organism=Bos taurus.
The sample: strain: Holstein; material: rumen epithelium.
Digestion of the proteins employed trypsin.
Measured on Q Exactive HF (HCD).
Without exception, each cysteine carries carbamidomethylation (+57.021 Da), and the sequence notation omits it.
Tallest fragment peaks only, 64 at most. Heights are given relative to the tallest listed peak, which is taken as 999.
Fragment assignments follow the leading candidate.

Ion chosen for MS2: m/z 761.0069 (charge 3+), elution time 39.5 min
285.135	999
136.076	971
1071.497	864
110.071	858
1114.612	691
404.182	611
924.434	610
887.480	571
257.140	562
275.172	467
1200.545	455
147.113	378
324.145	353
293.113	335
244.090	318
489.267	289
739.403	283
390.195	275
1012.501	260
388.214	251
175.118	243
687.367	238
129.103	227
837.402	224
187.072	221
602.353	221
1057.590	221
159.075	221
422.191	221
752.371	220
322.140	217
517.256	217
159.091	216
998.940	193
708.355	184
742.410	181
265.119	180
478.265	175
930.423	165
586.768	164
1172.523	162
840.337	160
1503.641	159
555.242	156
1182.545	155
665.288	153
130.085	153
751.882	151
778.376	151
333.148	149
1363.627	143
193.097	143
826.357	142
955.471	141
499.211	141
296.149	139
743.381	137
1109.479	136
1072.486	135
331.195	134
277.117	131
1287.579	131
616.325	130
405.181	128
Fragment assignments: 147.113 is y1 +K; 275.172 is y3 +GA; 390.195 is y4 +D; 489.267 is y5 +V; 602.353 is y6 +L; 739.403 is y7 +H; 955.471 is y9 +SE; 1012.501 is y10 +G; 1172.523 is y11 +C; 586.768 is y11^2+; 1287.579 is y12 +D; 1503.641 is y14 +TD; 930.423 is y17^2+ +WGI; 998.940 is y18^2+ +H; 1072.486 is y19^2+ +F; 285.135 is b2 +HF; 422.191 is b3 +H; 665.288 is b5 +WG; 333.148 is b5^2+; 778.376 is b6 +I; 1109.479 is b9 +TDD; 555.242 is b9^2+; 840.337 is b14^2+; 129.103 is y1-H2O; 130.085 is y1-NH3; 404.182 is b3-H2O; 324.145 is b5-H2O^2+; 257.140 is a2; 244.090 is int. DGA; 110.071 is imm H; 159.091 is imm W
Ranking:
1. HFHWGITDDCGSEHLVDGAK [very high, 99%]
Theoretical neutral mass: 2280.0018 Da
Precursor error: -1.3 ppm
Intensity explained: 49%
Bonds covered: 15 of 19
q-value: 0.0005
Observed mass: 2279.999 Da
Peptide ends: one end was not made by the enzyme
Residues the ladder does not order: W4-G5, T7-D8, S12-E13, G18-A19